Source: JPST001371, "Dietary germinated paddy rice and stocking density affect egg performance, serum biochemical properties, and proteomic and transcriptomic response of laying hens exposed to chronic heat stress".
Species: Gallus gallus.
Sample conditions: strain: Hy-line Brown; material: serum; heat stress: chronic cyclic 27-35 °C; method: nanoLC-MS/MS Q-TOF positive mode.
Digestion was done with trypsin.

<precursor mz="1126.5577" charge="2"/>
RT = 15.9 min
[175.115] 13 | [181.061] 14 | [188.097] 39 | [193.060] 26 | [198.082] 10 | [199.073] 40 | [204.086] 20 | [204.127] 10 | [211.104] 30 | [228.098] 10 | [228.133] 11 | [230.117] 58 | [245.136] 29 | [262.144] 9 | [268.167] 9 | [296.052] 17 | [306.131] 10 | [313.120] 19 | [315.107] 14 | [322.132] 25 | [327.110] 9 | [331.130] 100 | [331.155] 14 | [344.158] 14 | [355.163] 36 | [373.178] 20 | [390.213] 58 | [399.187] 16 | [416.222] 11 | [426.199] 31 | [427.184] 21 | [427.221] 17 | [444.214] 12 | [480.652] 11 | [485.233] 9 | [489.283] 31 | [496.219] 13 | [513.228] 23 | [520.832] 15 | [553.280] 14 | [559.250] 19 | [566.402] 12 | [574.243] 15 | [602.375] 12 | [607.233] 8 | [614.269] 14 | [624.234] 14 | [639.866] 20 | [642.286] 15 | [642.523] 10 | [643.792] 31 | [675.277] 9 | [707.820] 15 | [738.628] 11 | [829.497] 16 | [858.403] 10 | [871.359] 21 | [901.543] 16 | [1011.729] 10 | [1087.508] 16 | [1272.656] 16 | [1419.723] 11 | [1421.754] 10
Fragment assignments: 175.12 -> y(1); 188.10 -> a(2); 198.08 -> b(2)-H2O; 199.07 -> b(2)-NH3; 245.14 -> y(2)-NH3; 262.14 -> y(2); 313.12 -> b(3)-H2O; 331.13 -> b(3); 373.18 -> y(3)-NH3; 390.21 -> y(3); 416.22 -> a(4); 426.20 -> b(4)-H2O; 427.18 -> b(4)-NH3; 444.21 -> b(4); 489.28 -> y(4); 602.38 -> y(5); 642.29 -> b(6)-NH3; 829.50 -> y(7); 1272.66 -> y(12); 1419.72 -> y(13)
Possible sequences:
#1 QSDINTC[+71.0371]FGEEGANLIVQSR - 90%
Precursor neutral mass: 2251.101 Da